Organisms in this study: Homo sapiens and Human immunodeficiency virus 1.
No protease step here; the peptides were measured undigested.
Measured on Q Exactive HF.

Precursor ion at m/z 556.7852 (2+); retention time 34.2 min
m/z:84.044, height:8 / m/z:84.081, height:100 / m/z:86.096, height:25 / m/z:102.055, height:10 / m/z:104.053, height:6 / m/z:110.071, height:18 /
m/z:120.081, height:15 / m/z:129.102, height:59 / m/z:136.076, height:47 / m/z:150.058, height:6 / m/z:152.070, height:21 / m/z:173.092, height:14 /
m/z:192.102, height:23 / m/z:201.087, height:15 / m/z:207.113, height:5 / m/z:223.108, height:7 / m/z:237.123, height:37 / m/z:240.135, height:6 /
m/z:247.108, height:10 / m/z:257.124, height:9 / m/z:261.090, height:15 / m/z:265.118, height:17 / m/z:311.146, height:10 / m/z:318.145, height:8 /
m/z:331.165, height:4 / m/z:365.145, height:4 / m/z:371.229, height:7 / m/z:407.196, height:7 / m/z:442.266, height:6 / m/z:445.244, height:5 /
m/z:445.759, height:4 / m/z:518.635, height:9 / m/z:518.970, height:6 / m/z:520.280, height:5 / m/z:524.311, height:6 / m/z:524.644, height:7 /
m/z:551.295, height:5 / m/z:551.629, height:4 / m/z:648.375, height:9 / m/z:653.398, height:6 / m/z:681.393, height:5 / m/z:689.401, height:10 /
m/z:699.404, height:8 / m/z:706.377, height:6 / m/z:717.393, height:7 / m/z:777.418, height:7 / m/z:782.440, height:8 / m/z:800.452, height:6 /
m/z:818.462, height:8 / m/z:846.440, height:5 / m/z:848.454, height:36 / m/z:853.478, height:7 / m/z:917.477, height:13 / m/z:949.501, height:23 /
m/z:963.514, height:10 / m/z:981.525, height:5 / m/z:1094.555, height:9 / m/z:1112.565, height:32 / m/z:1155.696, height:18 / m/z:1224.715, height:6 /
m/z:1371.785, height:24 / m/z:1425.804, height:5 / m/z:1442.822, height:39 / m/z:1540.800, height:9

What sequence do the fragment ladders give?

The precursor at m/z 556.7852, charge 2+, has a neutral mass of 1111.556 Da.

y series, read from the C-terminus, beginning at water plus a proton (19.018):
y1 150.058: +131.040 = M
y3 407.196: +257.138 = a gap consistent with E + K, or R + T
y4 520.280: +113.084 = L/I
y5 648.375: +128.095 = K
y6 777.418: +129.043 = E
y7 848.454: +71.036 = A
y8 949.501: +101.047 = T
Beyond the last y ion, up to the whole peptide (MH+): 163.06 = Y

From a start of one proton (1.007), the b ions read from the N-terminal end:
b2 265.118: +264.111 = a gap consistent with T + Y
b? 706.377: +441.259 = a gap (residues unknown)
b? 963.514: +257.137 = a gap consistent with E + K, or R + T
Step from the final b ion to the whole peptide (MH+ - H2O): 131.04 = M

The steps fix YTAEKL<257.137>M, where a mass stands for residues that they leave open. L stands for leucine or isoleucine, which have the same mass.

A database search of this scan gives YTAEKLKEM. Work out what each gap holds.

Gap 257.137 -> KE (257.138)
The whole peptide comes to 1111.558 Da, against 1111.556 measured.

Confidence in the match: confident, 99%
Peak labels: 84.044: Imm-E-H2O, 84.081: Imm-K-NH3, 86.096: Imm-L/I, 102.055: Imm-E, 104.053: Imm-M, 136.076: Imm-Y, 150.058: y1, 237.123: a2, 247.108: b2-H2O, 261.090: y2-H2O, 265.118: b2, 318.145: b3-H2O, 371.229: internal-EKL, 407.196: y3, 442.266: internal-AEKL, 520.280: y4, 648.375: y5, 706.377: b6, 777.418: y6, 848.454: y7, 949.501: y8, 963.514: b8, 1112.565: precursor